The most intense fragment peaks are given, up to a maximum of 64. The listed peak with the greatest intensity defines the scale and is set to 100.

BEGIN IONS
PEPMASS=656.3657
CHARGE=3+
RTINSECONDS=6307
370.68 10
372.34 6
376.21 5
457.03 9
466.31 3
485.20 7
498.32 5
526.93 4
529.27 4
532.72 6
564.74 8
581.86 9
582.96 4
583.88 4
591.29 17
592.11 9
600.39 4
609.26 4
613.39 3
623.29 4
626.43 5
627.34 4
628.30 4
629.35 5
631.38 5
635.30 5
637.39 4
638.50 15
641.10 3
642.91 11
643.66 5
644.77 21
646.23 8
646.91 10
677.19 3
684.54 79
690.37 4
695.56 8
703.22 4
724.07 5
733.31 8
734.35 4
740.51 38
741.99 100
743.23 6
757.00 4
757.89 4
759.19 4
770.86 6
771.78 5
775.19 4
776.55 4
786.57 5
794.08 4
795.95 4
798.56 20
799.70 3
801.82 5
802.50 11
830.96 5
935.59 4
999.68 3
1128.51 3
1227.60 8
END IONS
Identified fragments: {"740.51": "y6", "370.68": "y6++", "498.32": "y8++ +RV", "591.29": "y9++ +W", "684.54": "y11++ +GE", "457.03": "y11+++", "741.99": "y12++ +D", "798.56": "y13++ +I", "581.86": "y14+++ +F", "372.34": "b3 +[-17.0265]-QLF", "485.20": "b4 +I", "600.39": "b5 +D", "786.57": "b7 +GE", "1128.51": "b9 +WR", "564.74": "b9++", "1227.60": "b10 +V", "626.43": "y5-NH3", "646.91": "y10-H2O++"}
Matches:
  [-17.0265]-QLFIDGEWRVPILNKR: near certain, 99%
PTMs: cyclisation to pyroglutamate on the N-terminus
Formula: C92H143N25O23
Monoisotopic mass: 1966.0789 Da
Precursor error: -1.8 ppm
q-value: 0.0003
Precursor neutral mass: 1966.075 Da

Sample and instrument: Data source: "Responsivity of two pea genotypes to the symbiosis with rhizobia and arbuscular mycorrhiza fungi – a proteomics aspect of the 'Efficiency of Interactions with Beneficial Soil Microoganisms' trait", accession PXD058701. Origin (species): Lathyrus oleraceus. Conditions of this sample: strain: k-3358 (low responsive); material: root; treatment: non-inoculated control; time: 4 weeks growth; medium: non-sterile soil. Digestion enzyme: trypsin. Instrument = LTQ Orbitrap; fragmentation = CID. Fragment masses are of low resolution, good to about 0.5 m/z.